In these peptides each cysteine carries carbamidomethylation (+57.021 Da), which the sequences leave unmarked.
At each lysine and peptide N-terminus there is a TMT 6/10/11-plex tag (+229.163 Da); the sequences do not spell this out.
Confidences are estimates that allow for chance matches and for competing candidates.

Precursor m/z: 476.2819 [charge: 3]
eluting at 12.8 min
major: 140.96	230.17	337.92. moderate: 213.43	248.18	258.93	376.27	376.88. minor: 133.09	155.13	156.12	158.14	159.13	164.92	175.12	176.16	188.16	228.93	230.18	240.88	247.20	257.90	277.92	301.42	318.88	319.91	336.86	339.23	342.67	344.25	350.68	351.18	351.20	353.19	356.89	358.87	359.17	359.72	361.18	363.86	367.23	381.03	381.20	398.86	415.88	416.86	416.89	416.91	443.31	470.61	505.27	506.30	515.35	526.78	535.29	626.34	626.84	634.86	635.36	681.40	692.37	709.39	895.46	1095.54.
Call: HRGEGERK
Est. probability: 0.90
Chemical formula: C54[13C]8H105N19[15N]2O17; Mass error: +2.3 ppm; Bonds covered: 4 of 7; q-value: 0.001; Organism: Mus musculus; Order not fixed by the main ion series: R2-E4, G5-E6
Peak assignments:
- intact tag, 230.17
- a1, 339.23
- y4(2+), 359.72
- b1, 367.23
- y1, 376.27
- p-17(3+), 470.61
- b2-17, 506.30
- y2-17, 515.35
- a4, 681.40
- b4-17, 692.37
- b4, 709.39
- b6, 895.46

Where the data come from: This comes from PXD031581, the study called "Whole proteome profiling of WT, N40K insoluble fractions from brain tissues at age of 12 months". Derived from Mus musculus. Experimental condition: run type: fraction series; material: hippocampus; time: 12 months of age; extract: RIPA-insoluble fraction (8 M urea, 2% SDS); tmt mix: wild type and N40K transgenic; fraction: 33. The digestion used trypsin. For these measurements the instrument was Q Exactive HF and fragmentation was done by HCD.